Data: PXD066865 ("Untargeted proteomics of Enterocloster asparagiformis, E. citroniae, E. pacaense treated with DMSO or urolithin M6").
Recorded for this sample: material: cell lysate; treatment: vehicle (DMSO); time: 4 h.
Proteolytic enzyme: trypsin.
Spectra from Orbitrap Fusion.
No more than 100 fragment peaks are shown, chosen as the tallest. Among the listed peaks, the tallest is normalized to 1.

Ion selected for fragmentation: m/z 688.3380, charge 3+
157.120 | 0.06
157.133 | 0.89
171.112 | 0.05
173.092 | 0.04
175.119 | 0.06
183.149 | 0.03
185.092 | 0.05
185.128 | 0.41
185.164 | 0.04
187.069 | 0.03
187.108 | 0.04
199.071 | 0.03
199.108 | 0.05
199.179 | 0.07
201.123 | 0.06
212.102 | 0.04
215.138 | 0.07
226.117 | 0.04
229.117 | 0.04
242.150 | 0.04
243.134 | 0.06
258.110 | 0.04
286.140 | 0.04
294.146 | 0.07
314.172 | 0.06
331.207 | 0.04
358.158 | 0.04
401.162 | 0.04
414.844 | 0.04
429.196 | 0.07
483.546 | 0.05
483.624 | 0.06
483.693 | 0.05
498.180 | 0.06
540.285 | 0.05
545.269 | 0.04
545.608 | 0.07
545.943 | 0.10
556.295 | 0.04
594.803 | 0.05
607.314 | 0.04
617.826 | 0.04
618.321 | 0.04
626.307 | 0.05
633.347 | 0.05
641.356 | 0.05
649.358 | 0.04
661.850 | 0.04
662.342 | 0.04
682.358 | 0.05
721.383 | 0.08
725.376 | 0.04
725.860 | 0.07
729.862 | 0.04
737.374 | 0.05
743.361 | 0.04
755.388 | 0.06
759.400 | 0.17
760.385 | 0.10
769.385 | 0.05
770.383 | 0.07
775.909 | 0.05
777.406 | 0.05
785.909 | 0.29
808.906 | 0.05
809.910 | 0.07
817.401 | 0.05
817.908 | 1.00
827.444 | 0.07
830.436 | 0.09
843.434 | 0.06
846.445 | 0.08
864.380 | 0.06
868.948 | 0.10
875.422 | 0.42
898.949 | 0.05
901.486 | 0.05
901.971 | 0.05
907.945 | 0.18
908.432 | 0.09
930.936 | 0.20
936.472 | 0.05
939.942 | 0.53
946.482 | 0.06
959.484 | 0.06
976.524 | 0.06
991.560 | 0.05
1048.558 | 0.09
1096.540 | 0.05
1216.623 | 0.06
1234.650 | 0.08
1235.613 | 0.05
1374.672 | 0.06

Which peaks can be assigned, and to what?
817.908  y14²⁺
157.133  a2
939.942  y16²⁺
875.422  y15²⁺
185.128  b2
785.909  y14-CH4SO²⁺
930.936  y16-H2O²⁺
907.945  y16-CH4SO²⁺
760.385  y13-H2O²⁺
1048.558  y9
1234.650  y10
215.138  int. LE-CO
725.860  y12²⁺
294.146  y2
429.196  b4
243.134  int. LE
314.172  b3
1216.623  y10-H2O
769.385  y13²⁺
991.560  y8
808.906  y14-H2O²⁺
185.092  int. PS
682.358  y11²⁺
358.158  int. LED
649.358  y5
617.826  y10²⁺

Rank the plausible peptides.
ALEDPSSEWGDKVLELM[Oxidation]K
Match confidence: 99%

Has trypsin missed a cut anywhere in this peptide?
Number missed: 1, directly after K12.

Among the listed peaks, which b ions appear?
b2, b3 and b4.

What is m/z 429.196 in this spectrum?
The peak at m/z 429.196 belongs to b4, i.e. the first 4 residues (ALED), charge 1+.

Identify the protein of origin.
Elongation factor Tu (tuf, A0A3E2VS70, Enterocloster citroniae), residues 179 to 196.